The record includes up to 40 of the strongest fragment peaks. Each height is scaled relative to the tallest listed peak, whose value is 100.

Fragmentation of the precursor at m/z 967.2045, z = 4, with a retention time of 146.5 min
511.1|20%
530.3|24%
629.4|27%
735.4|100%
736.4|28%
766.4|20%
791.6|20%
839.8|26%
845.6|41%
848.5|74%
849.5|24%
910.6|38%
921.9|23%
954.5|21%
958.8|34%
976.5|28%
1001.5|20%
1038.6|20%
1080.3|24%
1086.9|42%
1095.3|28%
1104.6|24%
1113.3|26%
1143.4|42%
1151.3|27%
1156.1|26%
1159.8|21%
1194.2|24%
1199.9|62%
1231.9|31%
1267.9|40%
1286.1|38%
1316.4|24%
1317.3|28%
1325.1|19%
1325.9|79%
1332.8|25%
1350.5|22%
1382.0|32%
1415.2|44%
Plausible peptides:
1. (tmt)-DFQDIQQLDSEENDHQLIGDEEQGSHVQNLR, 0.99
Cleavages seen: 18 of 30
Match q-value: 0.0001
Protein: Asialoglycoprotein receptor 2 (Asgr2, P08290)
Marked peaks:
511.1|20% = unassigned
530.3|24% = y4
629.4|27% = y5
735.4|100% = b4
736.4|28% = b4 iso1
766.4|20% = y6
791.6|20% = y14++
839.8|26% = unassigned
845.6|41% = y22+++
848.5|74% = b5
849.5|24% = b5 iso1
910.6|38% = y8
921.9|23% = unassigned
954.5|21% = unassigned
958.8|34% = unassigned
976.5|28% = b6
1001.5|20% = unassigned
1038.6|20% = y9
1080.3|24% = unassigned
1086.9|42% = b16++
1095.3|28% = y19++
1104.6|24% = b7
1113.3|26% = unassigned
1143.4|42% = b17++
1151.3|27% = unassigned
1156.1|26% = unassigned
1159.8|21% = y20++
1194.2|24% = unassigned
1199.9|62% = b18++
1231.9|31% = unassigned
1267.9|40% = y22++
1286.1|38% = b20++
1316.4|24% = unassigned
1317.3|28% = unassigned
1325.1|19% = y23++
1325.9|79% = unassigned
1332.8|25% = b9
1350.5|22% = b21++
1382.0|32% = y24++
1415.2|44% = unassigned

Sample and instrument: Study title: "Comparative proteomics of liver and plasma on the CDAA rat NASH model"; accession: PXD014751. The material is from Rattus norvegicus. Experimental condition: strain: Han Wistar (RjHan:WI); time: 12 weeks on diet; diet: CDAA and CSAA animals mixed in one TMT plex. Digest: trypsin. How were the spectra acquired? On Orbitrap Fusion Lumos, using CID. Fragment tolerance: 0.5 m/z.